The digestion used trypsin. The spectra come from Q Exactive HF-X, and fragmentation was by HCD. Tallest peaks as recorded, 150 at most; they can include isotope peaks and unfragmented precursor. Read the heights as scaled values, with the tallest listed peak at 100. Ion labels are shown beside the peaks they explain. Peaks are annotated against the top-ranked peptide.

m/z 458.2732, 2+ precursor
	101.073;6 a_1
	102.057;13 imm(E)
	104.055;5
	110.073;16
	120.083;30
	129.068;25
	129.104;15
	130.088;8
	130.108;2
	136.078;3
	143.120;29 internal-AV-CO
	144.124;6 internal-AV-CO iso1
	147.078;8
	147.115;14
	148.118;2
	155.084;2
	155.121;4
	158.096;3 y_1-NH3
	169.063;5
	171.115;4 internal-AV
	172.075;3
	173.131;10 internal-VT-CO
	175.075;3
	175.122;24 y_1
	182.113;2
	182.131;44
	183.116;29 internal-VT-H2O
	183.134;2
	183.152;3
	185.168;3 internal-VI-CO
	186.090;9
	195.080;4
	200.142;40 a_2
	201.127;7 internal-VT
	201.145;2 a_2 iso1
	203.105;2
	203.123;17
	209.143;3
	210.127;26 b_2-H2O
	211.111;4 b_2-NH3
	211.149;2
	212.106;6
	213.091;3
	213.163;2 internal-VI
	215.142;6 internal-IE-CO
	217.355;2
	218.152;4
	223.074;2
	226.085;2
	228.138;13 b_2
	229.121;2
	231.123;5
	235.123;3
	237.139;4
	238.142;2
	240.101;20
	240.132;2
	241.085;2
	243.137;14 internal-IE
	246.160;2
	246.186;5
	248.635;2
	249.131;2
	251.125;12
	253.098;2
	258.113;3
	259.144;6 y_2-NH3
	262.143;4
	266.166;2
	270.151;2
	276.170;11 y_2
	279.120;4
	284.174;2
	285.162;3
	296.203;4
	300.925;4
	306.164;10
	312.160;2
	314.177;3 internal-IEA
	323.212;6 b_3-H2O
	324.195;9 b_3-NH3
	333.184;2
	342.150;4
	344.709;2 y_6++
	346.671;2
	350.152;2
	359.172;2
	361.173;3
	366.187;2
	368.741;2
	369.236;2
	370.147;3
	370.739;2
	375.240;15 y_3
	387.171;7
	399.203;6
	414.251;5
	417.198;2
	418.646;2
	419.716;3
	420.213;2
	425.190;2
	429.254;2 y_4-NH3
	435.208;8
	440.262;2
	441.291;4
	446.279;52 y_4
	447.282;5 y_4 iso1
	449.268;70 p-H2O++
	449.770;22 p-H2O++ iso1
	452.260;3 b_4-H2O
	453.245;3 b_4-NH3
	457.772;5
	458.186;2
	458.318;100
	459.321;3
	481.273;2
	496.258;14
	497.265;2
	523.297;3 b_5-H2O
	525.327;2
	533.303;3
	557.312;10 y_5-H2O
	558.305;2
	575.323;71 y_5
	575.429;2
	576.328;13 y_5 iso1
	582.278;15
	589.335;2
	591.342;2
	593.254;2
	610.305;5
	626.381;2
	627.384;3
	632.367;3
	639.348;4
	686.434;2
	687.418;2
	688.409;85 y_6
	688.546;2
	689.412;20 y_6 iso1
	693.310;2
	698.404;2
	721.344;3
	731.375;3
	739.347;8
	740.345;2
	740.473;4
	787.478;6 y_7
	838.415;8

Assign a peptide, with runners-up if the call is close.
QVIEAVTR - 99%

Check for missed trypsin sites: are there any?
None present.

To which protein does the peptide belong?
Putative teichoic acid-peptidoglycan tethering enzyme with transcription regulator domain (BTBSAS_60086, A0A2X0QNQ0, Brochothrix thermosphacta), residues 221 to 228; the same sequence is also encoded elsewhere (other genes: 1).

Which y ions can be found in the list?
y1, y2, y3, y4, y5, y6 and y7.